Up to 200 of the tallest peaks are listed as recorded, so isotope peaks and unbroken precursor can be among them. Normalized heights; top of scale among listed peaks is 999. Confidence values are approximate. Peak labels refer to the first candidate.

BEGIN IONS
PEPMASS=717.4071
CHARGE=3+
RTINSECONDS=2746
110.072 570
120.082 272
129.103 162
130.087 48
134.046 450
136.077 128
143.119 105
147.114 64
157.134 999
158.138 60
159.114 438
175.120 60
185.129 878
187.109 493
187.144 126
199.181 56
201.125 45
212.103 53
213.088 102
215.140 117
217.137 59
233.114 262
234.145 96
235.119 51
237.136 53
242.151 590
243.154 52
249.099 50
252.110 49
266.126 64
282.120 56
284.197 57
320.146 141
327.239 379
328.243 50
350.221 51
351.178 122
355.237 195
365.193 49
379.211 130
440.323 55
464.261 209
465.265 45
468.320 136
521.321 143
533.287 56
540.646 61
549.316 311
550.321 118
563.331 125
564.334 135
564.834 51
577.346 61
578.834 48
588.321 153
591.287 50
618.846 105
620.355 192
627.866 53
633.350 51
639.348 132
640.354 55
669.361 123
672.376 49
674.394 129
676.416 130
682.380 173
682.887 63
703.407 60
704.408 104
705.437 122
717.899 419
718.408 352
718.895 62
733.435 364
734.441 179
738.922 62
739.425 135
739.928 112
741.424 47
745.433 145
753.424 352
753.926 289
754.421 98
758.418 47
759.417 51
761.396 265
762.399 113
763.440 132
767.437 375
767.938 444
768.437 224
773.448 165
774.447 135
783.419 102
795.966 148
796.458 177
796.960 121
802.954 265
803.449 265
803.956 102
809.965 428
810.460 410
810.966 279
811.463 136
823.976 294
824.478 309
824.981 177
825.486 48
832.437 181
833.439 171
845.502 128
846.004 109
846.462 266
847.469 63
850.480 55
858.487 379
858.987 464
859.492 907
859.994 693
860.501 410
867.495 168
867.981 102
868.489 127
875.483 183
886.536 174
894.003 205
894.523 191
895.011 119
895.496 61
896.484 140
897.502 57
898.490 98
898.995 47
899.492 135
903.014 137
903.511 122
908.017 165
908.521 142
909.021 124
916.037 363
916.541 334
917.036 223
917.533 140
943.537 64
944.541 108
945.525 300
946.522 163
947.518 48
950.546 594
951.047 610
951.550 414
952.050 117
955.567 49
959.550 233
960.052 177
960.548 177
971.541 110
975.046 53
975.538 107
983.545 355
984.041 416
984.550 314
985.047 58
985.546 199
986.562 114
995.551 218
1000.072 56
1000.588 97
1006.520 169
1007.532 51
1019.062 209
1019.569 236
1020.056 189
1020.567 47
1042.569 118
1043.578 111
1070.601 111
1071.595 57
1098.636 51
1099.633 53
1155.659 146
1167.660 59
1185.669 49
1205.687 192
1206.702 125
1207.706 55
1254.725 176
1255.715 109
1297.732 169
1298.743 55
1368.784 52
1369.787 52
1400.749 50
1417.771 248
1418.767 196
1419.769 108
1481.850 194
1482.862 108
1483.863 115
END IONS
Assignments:
134.05	y1
233.11	y2
320.15	y3
669.36	y6
896.48	y8
995.55	y9
1205.69	y11
1417.77	y13
898.49	y16^2
983.55	y18^2
1019.06	y19^2
185.13	b2
242.15	b3
355.24	b4
468.32	b5
733.44	b7
945.53	b9
1042.57	b10
1155.66	b11
1254.73	b12
627.87	b12^2
1481.85	b14
741.42	b14^2
809.97	b15^2
859.49	b16^2
916.04	b17^2
959.55	b18^2
1400.75	y13-17
975.05	y18-17^2
464.26	b9-18^2
850.48	b16-18^2
950.55	b18-18^2
1000.07	b19-18^2
1000.59	b19-17^2
157.13	a2
327.24	a4
440.32	a5
159.11	int SV-28
187.11	int SV
201.13	int IS
213.09	int PD
235.12	int HP
237.14	int HV
252.11	int NH
266.13	int QH
284.20	int GLL
350.22	int HVI
351.18	int NHV
365.19	int INH
379.21	int LQH
110.07	imm(H)
158.14	a2 isotope
243.15	b3 isotope
328.24	a4 isotope
734.44	b7 isotope
810.46	b15^2 isotope
810.97	b15^2 2nd isotope
811.46	b15^2 3rd isotope
859.99	b16^2 isotope
860.50	b16^2 2nd isotope
899.00	y16^2 isotope
916.54	b17^2 isotope
917.04	b17^2 2nd isotope
917.53	b17^2 3rd isotope
946.52	b9 isotope
947.52	b9 2nd isotope
951.05	b18-18^2 isotope
951.55	b18-18^2 2nd isotope
952.05	b18-18^2 3rd isotope
960.05	b18^2 isotope
960.55	b18^2 2nd isotope
984.04	y18^2 isotope
984.55	y18^2 2nd isotope
985.05	y18^2 3rd isotope
1019.57	y19^2 isotope
1043.58	b10 isotope
1418.77	y13 isotope
1419.77	y13 2nd isotope
1482.86	b14 isotope
1483.86	b14 2nd isotope
Ranking:
  LAGLLQHPDPIVINHVISVD 99%
Calculated monoisotopic mass: 2149.1895 Da
Intensity explained: 53%
Protein match: SWI/SNF-related matrix-associated actin-dependent regulator of chromatin subfamily D member 2 (SMARCD2, Q92925)
Protein positions: 377-396
Protein's organism: Homo sapiens

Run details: Source species: Homo sapiens. The spectra were recorded with HCD fragmentation.